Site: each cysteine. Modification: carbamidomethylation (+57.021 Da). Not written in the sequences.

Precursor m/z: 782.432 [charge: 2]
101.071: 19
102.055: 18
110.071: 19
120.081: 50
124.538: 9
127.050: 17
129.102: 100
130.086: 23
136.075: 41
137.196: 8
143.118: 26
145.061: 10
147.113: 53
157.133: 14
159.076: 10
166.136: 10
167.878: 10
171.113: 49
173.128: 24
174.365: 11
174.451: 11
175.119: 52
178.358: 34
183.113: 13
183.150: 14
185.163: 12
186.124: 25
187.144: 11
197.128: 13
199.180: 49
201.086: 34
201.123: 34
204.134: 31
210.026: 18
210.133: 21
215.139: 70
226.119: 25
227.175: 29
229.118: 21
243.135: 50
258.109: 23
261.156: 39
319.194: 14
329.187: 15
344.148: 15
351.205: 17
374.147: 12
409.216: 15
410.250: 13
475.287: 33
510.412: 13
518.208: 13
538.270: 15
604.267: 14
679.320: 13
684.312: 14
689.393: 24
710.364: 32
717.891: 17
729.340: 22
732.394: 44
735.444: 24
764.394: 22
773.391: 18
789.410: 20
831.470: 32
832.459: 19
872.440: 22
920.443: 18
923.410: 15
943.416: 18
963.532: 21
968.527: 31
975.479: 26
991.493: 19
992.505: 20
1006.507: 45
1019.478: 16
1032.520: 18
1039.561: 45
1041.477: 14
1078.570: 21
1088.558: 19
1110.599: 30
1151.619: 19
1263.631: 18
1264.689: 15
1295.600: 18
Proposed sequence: VSGPLAAHVAQTVTGR (0.90)
Modifications: none; Formula: C67H114N22O21; Calculated monoisotopic mass: 1562.8529 Da; Bonds covered: 7 of 15; Protein's organism: Vibrio cholerae; Neutral mass: 1562.849 Da
Annotation:
  101.071 Imm-Q
  110.071 Imm-H
  175.119 y1
  226.119 b3-H2O
  689.393 y14++
  732.394 y7
  831.470 y8
  832.459 b9
  968.527 y9
  1039.561 y10
  1110.599 y11
Probably co-isolated: VAEGKDEVFITLNK/2 at m/z 781.93, with y1 147.113, b2 171.113, y2 261.156, y4 475.287, b7 729.340, y6 735.444, b9 975.479, y9 1078.570, b10 1088.558

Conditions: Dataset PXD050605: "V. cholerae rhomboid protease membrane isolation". Organism(s): Vibrio cholerae O1 biovar El Tor str. N16961. Sample details: strain: N16961; material: membrane fraction; fraction: gel band 10. Protease for the digest: trypsin. Run on Orbitrap Fusion Lumos.